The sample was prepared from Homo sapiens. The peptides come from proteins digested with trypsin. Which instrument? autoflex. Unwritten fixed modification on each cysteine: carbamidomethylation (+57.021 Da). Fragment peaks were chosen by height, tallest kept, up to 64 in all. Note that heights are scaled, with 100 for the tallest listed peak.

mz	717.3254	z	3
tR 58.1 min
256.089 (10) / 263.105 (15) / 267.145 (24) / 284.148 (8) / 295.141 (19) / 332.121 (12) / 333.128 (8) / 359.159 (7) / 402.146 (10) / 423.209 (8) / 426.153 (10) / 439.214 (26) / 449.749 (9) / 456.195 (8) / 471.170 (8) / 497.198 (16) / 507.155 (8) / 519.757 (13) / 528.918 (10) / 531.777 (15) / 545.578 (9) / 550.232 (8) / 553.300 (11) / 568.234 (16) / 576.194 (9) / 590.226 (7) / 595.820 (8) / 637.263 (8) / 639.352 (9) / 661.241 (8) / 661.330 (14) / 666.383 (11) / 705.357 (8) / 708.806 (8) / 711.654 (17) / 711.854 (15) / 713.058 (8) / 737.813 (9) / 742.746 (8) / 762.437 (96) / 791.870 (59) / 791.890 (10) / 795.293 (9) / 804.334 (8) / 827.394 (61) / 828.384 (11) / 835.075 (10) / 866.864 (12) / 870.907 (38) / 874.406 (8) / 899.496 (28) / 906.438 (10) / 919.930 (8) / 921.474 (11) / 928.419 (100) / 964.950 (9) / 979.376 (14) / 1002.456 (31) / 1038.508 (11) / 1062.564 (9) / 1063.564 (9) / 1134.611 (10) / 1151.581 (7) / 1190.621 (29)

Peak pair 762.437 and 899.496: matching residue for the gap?
Gap of 137.059 observed, consistent with residue mass 137.059 for histidine (H).

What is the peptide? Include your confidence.
FFDSACTMGAYHPLLYEK
Estimated confidence: confident, 99%

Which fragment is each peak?
a2 (267.145), b2 (295.141), y3 (439.214), b4 (497.198), y8^2 (531.777), b5-18 (550.232), b5 (568.234), y10^2 (595.820), y11^2 (661.330), precursor-17^3 (711.654), y12^2 (711.854), y6 (762.437), y13^2 (791.870), y14^2 (827.394), y15^2 (870.907), y7 (899.496), y16^2 (928.419), b17^2 (1002.456), y8 (1062.564), y8 M+1 (1063.564), y10 (1190.621)